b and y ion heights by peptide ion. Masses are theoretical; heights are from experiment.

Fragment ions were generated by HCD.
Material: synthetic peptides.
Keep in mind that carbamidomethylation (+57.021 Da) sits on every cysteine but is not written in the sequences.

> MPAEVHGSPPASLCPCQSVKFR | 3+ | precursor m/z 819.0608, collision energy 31
1434.650; 0.08 b14
1274.620; 0.10 b13
1181.555; 0.19 y9
1161.536; 0.09 b12
1074.504; 0.07 b11
1021.525; 1.00 y8
964.467; 0.17 y17(2+)
924.472; 0.10 y7
906.414; 0.08 b9
895.937; 0.06 y16(2+)
823.911; 0.39 y14(2+)
809.361; 0.29 b8
775.384; 0.16 y13(2+)
766.355; 0.07 b15(2+)
764.441; 0.16 y6
691.339; 0.09 y11(2+)
665.308; 0.14 b6
636.383; 0.12 y5
591.281; 0.26 y9(2+)
581.271; 0.13 b12(2+)
537.755; 0.07 b11(2+)
528.249; 0.06 b5
511.266; 0.35 y8(2+)
429.180; 0.13 b4
322.187; 0.08 y2
175.119; 0.22 y1

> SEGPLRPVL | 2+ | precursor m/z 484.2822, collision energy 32
751.482; 1.00 y7
694.461; 0.19 y6
640.341; 0.04 b6
597.408; 0.13 y5
484.324; 0.21 y4
376.245; 0.03 y7(2+)
347.734; 0.16 y6(2+)
328.223; 0.05 y3
274.103; 0.04 b3
217.082; 0.29 b2
132.102; 0.11 y1

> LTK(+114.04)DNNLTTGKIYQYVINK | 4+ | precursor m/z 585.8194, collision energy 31
1225.694; 0.03 y10
1040.578; 0.13 y8
942.497; 0.02 y16(2+)
934.481; 0.02 b15(2+)
927.493; 0.26 y7
913.474; 0.03 b7
800.390; 0.33 b6
770.940; 0.07 y13(2+)
764.430; 0.12 y6
743.062; 0.04 y18(3+)
732.055; 0.02 b18(3+)
714.398; 1.00 y12(2+)
709.380; 0.04 y17(3+)
707.388; 0.02 b12(2+)
686.347; 0.07 b5
663.874; 0.41 y11(2+)
650.846; 0.02 b11(2+)
636.372; 0.15 y5
628.667; 0.02 y16(3+)
613.351; 0.20 y10(2+)
590.325; 0.02 y15(3+)
586.799; 0.05 b10(2+)
584.840; 0.04 y9(2+)
572.304; 0.07 b4
520.792; 0.02 y8(2+)
507.764; 0.03 b8(2+)
473.308; 0.11 y4
464.250; 0.02 y7(2+)
457.241; 0.02 b7(2+)
434.233; 0.03 b11(3+)
400.698; 0.11 b6(2+)
374.240; 0.21 y3
318.689; 0.01 y5(2+)
261.156; 0.35 y2
215.139; 0.20 b2
147.113; 0.12 y1

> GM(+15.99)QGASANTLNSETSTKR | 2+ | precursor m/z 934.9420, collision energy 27
1536.761; 0.40 y15
1408.703; 0.80 y13
1321.671; 0.80 y12
1250.634; 1.00 y11
1136.591; 0.40 y10
1035.543; 0.40 y9
922.459; 0.60 y8
832.914; 1.00 y16(2+)
808.416; 0.20 y7
768.884; 0.40 y15(2+)
619.250; 0.20 b7
592.341; 0.20 y5
175.119; 0.40 y1

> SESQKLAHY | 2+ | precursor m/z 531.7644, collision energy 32
881.448; 0.14 b8
846.447; 0.84 y7
759.415; 0.15 y6
744.389; 0.42 b7
673.352; 0.15 b6
631.356; 0.59 y5
560.267; 0.04 b5
503.261; 0.36 y4
488.248; 0.14 y8(2+)
441.227; 0.35 b8(2+)
432.173; 0.04 b4
423.727; 0.66 y7(2+)
390.177; 0.31 y3
380.211; 0.04 y6(2+)
319.140; 0.81 y2
304.114; 0.13 b3
217.082; 1.00 b2
182.081; 0.21 y1

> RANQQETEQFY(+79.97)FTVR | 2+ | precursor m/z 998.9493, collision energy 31
1769.753; 0.08 y13
1399.593; 0.12 y10
1270.550; 0.34 y9
1232.565; 0.27 b10
1085.497; 0.23 b9
957.438; 0.58 b8
912.402; 0.13 y6
828.396; 0.10 b7
738.301; 0.14 b11(2+)
727.348; 0.44 b6
598.306; 0.08 b5
522.303; 0.12 y4
470.247; 0.09 b4
375.235; 0.21 y3
342.188; 0.07 b3
274.187; 0.24 y2
228.146; 0.09 b2
175.119; 1.00 y1

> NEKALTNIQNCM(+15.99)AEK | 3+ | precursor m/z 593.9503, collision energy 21
1012.542; 0.04 b9
1009.444; 0.06 y8
896.360; 0.72 y7
884.484; 0.20 b8
833.400; 0.04 y14(2+)
817.369; 0.07 b14(2+)
771.400; 0.75 b7
768.879; 0.09 y13(2+)
768.302; 1.00 y6
752.848; 0.05 b13(2+)
717.329; 0.02 b12(2+)
704.832; 0.02 y12(2+)
669.313; 0.01 y11(2+)
657.357; 0.12 b6
654.259; 0.23 y5
643.812; 0.03 b11(2+)
612.771; 0.07 y10(2+)
563.796; 0.10 b10(2+)
562.247; 0.06 y9(2+)
556.309; 0.14 b5
506.775; 0.25 b9(2+)
505.226; 0.29 y8(2+)
494.228; 0.06 y4
448.684; 0.27 y7(2+)
442.745; 0.41 b8(2+)
386.203; 0.26 b7(2+)
384.654; 0.12 y6(2+)
372.188; 0.02 b3
347.193; 0.07 y3
329.182; 0.03 b6(2+)
327.633; 0.02 y5(2+)
276.155; 0.06 y2
244.093; 0.09 b2
147.113; 0.13 y1

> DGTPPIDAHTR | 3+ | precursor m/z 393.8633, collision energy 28
809.426; 0.26 y7
712.374; 0.13 y6
599.290; 0.32 y5
484.263; 0.11 y4
453.743; 1.00 y8(2+)
413.226; 0.05 y3
405.217; 0.79 y7(2+)
356.690; 0.04 y6(2+)
300.148; 0.02 y5(2+)
276.167; 0.06 y2
274.103; 0.09 b3
242.635; 0.15 y4(2+)
207.116; 0.04 y3(2+)
175.119; 0.03 y1
173.056; 0.09 b2

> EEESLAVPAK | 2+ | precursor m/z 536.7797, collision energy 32
814.467; 0.12 y8
685.424; 0.17 y7
598.392; 0.11 y6
485.308; 0.27 y5
414.271; 0.17 y4
388.135; 0.01 b3
315.203; 1.00 y3
259.092; 0.10 b2
218.150; 0.06 y2
147.113; 0.10 y1

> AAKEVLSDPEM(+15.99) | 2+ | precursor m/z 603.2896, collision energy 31
1063.498; 0.02 y9
1040.526; 0.14 b10
814.430; 0.26 b8
707.292; 0.08 y6
699.404; 0.11 b7
612.372; 0.23 b6
594.208; 0.09 y5
507.176; 0.15 y4
499.287; 0.23 b5
456.245; 0.03 b9(2+)
407.719; 0.02 b8(2+)
400.219; 0.15 b4
392.149; 1.00 y3
295.096; 0.07 y2
271.176; 0.05 b3
166.053; 0.50 y1
143.081; 0.02 b2